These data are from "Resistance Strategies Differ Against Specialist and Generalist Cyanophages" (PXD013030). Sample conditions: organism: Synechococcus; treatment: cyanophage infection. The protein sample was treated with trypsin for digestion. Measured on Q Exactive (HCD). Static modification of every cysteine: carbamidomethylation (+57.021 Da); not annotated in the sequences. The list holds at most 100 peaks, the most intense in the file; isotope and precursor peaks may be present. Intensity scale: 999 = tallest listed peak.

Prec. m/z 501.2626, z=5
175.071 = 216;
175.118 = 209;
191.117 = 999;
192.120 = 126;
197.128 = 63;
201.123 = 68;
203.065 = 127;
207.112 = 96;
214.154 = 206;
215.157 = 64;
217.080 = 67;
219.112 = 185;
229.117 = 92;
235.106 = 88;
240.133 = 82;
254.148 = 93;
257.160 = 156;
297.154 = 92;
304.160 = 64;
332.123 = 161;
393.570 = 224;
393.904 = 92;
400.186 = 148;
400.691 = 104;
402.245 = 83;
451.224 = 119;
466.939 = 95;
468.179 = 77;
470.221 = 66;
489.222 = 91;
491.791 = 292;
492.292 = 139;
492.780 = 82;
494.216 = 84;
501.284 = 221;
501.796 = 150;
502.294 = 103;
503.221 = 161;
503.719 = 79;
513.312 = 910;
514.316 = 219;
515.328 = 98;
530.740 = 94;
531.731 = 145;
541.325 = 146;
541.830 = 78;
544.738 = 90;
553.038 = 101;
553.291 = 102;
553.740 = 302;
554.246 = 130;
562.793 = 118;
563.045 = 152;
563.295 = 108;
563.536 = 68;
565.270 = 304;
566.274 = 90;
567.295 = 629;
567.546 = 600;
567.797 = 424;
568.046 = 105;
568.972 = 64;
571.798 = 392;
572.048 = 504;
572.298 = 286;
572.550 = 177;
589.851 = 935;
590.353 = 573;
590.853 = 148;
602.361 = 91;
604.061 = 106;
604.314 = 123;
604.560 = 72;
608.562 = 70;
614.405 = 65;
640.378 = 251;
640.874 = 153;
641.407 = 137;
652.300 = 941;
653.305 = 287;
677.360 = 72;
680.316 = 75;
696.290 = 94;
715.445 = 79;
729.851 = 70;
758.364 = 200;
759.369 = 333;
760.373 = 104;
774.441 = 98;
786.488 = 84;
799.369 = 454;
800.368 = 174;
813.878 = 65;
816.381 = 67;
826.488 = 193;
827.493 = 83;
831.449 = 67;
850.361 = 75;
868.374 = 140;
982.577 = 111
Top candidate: AFGSADHIDATHTPVGVGQKPQLR (almost certain)
Formula: C109H172N34O34
Monoisotopic mass: 2501.2775 Da
Error: -0.4 ppm
Intensity explained: 39%
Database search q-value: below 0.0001
Stretches of unproven order: A1-F2, G3-I8, D9-H12, G16-V17, G18-Q19, P21-L23
Matched peaks: a(2) = 191.117; y(11)^2 = 589.851; y(4) = 513.312; y(11)^2 13C = 590.353; b(8) = 799.369; y(9)^2 = 491.791; y(12)^2 = 640.378; y(11)^3 = 393.570; y(4) 13C = 514.316; y(1) = 175.118; y(7) = 826.488; b(2) = 219.112; b(8) 13C = 800.368; y(4)^2 = 257.160; y(12)^2 13C = 640.874; y(11)^2 13C2 = 590.853; b(8)^2 = 400.186; y(10)^2 = 541.325; y(9)^2 13C = 492.292; y(5) = 641.407; a(2) 13C = 192.120; y(9) = 982.577; b(8)^2 13C = 400.691; int(PVG) = 254.148; y(11)^3 13C = 393.904; y(7) 13C = 827.493; y(10)^2 13C = 541.830